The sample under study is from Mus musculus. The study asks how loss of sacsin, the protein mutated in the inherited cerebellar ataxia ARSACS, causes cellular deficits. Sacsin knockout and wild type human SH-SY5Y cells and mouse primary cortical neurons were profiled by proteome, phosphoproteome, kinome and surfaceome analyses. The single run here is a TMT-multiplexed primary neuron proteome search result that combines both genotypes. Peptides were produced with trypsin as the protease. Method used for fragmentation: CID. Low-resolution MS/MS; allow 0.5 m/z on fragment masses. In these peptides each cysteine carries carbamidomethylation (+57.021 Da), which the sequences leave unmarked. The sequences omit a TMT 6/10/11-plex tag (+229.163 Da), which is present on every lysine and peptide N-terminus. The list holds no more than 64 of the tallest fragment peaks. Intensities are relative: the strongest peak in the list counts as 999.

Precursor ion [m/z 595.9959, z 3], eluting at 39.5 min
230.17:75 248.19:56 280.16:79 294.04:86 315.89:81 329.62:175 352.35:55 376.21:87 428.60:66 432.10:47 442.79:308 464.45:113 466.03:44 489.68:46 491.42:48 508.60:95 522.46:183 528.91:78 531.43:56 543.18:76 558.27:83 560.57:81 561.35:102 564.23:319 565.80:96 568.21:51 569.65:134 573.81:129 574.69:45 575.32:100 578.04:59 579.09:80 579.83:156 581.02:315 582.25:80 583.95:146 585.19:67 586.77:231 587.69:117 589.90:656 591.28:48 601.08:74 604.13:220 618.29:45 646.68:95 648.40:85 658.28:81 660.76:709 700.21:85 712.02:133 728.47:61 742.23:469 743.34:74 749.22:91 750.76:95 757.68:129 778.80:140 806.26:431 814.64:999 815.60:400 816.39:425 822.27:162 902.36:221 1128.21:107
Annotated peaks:
294.04 b1++
329.62 b2++
442.79 b4++
466.03 y3
561.35 y4-H2O
579.09 y4
589.90 parent-H2O+++
591.28 y9-H2O++
604.13 b6++
658.28 b2
660.76 b7++
742.23 y5 or b8++
806.26 b9++
902.36 y6
Sequences that fit:
  KAPECYLYQR	almost certain, 99%
Mods: only the fixed ones; Monoisotopic mass: 1784.9649 Da; Precursor error: +0.5 ppm; Matched intensity: 35%; Bonds covered: 6 of 9; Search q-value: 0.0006; Neutral mass: 1784.966 Da; Stretches of unproven order: P3-E4, C5-Y6, Y8-Q9